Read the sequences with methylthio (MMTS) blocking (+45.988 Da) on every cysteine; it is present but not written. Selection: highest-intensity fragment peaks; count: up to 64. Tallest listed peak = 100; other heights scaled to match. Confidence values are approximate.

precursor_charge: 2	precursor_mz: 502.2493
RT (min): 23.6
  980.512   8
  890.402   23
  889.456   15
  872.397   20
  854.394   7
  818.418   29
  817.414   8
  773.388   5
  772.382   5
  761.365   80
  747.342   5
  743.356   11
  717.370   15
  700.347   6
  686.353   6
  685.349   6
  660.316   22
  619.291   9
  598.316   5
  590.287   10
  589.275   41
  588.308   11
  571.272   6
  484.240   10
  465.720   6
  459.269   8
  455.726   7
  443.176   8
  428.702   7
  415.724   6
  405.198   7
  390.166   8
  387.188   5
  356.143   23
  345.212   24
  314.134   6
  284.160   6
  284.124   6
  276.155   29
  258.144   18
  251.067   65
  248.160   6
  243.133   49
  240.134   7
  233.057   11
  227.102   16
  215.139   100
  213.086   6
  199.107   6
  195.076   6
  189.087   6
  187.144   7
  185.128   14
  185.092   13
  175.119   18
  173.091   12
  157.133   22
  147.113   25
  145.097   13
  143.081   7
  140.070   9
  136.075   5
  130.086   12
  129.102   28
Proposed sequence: LETASPEEK (very strong, 99%)
Modified residues: none
Theoretical neutral mass: 1002.4870 Da
Precursor error: -2.9 ppm
Share of listed intensity explained: 58%
Cleavages seen: 7 of 8
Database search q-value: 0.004
Precursor neutral mass: 1002.484 Da
Residues whose order the peaks leave open: S5-P6
Peak identities:
  980.512   8 ?
  890.402   23 y8
  889.456   15 ?
  872.397   20 y8-H2O
  854.394   7 ?
  818.418   29 ?
  817.414   8 ?
  773.388   5 ?
  772.382   5 ?
  761.365   80 y7
  747.342   5 ?
  743.356   11 y7-H2O
  717.370   15 ?
  700.347   6 ?
  686.353   6 ?
  685.349   6 ?
  660.316   22 y6
  619.291   9 ?
  598.316   5 ?
  590.287   10 ?
  589.275   41 y5
  588.308   11 ?
  571.272   6 y5-H2O
  484.240   10 b5-H2O
  465.720   6 ?
  459.269   8 ?
  455.726   7 ?
  443.176   8 int. SPEE
  428.702   7 ?
  415.724   6 ?
  405.198   7 y3
  390.166   8 ?
  387.188   5 y3-H2O
  356.143   23 int. PEE
  345.212   24 ?
  314.134   6 int. SPE
  284.160   6 ?
  284.124   6 ?
  276.155   29 y2
  258.144   18 y2-H2O
  251.067   65 ?
  248.160   6 ?
  243.133   49 b2
  240.134   7 ?
  233.057   11 ?
  227.102   16 int. PE
  215.139   100 a2
  213.086   6 ?
  199.107   6 int. PE-CO
  195.076   6 ?
  189.087   6 ?
  187.144   7 ?
  185.128   14 ?
  185.092   13 int. SP
  175.119   18 ?
  173.091   12 int. TA
  157.133   22 ?
  147.113   25 y1
  145.097   13 int. TA-CO
  143.081   7 ?
  140.070   9 ?
  136.075   5 ?
  130.086   12 y1-NH3
  129.102   28 y1-H2O

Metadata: Sample: Marchantia polymorpha. The protein sample was treated with trypsin for digestion. The spectra come from Orbitrap Exploris 480, and fragmentation was by HCD.